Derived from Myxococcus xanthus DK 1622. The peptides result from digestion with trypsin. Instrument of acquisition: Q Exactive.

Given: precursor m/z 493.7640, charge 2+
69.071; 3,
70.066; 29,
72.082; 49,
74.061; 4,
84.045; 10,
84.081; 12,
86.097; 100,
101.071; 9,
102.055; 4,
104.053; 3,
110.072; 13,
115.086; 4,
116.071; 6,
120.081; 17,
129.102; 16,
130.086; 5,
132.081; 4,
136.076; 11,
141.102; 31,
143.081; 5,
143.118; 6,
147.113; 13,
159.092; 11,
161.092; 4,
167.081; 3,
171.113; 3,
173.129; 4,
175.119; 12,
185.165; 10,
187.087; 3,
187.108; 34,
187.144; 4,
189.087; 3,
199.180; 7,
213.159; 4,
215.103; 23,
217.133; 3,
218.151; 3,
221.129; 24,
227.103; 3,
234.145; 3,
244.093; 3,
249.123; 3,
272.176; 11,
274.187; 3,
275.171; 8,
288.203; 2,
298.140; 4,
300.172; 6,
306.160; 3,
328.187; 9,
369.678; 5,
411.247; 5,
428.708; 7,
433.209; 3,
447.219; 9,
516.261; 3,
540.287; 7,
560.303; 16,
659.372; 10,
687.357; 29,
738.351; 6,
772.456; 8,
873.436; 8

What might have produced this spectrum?
IWFEHVR
Confidence in the match: 0.99

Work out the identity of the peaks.
immonium L/I (86.097), immonium V (72.082), y5 (687.357), immonium F (120.081), immonium H (110.072), y1 (175.119), immonium W (159.092), a2 (272.176), immonium E-18 (84.045), y6 (873.436), y6-17^2 (428.708), y4 (540.287), b2 (300.172), y3 (411.247), immonium E (102.055), y2 (274.187)
Apparently also in the isolation window: DVLVIGDGAK (2+, m/z 493.78): y1 (147.113), b2 (215.103), y2 (218.151), y3 (275.171), b3 (328.187), y5 (447.219), y6 (560.303), y7 (659.372), y8 (772.456)